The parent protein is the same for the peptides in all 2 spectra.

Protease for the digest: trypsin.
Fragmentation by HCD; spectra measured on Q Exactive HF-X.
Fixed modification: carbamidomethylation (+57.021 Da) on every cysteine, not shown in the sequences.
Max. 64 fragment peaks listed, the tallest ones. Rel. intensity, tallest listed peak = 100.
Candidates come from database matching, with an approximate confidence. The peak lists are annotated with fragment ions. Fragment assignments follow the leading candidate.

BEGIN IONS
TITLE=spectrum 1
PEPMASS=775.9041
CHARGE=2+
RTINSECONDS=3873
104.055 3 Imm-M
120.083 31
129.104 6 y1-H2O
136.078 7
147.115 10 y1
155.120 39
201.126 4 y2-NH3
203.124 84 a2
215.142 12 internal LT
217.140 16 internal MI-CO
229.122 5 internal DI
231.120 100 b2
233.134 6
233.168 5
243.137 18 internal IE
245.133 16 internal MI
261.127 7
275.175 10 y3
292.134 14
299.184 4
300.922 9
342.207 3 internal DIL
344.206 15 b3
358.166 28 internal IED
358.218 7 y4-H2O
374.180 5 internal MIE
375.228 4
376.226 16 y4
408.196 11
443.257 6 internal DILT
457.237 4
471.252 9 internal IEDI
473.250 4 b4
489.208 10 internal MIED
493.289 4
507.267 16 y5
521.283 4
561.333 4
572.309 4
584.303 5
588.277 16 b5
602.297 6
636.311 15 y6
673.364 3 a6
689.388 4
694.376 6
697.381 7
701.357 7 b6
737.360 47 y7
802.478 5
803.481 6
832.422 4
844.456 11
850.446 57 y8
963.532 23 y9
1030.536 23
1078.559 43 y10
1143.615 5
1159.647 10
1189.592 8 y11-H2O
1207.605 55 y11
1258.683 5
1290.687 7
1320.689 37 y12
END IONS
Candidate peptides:
  VMIEDILTEMTGAK [near certain]

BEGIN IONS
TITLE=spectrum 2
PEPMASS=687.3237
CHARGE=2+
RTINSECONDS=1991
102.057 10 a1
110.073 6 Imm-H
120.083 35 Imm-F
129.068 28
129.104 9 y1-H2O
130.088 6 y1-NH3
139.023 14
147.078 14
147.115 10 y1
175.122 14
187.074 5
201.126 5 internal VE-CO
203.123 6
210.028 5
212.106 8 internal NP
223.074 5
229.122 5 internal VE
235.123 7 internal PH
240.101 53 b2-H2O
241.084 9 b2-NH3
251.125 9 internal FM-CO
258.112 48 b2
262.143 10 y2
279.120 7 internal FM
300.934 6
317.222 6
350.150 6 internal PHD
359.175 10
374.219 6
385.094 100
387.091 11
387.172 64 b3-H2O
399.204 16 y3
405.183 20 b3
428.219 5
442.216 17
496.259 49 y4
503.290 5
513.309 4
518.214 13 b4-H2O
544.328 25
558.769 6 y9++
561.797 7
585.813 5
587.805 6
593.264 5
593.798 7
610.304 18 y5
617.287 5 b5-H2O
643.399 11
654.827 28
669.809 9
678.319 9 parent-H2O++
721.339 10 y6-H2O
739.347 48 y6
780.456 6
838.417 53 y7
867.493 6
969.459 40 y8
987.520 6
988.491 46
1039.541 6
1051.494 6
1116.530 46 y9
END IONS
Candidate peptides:
  EQFMVENPHDK [near certain]

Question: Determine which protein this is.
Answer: Ethanolamine ammonia-lyase small subunit (eutC, A0A1D2LYJ2, Brochothrix thermosphacta).

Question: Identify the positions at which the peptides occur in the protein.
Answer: VMIEDILTEMTGAK (8-21), EQFMVENPHDK (56-66).

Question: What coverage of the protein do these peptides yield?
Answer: They cover 8% of the protein, 25 of its 297 residues.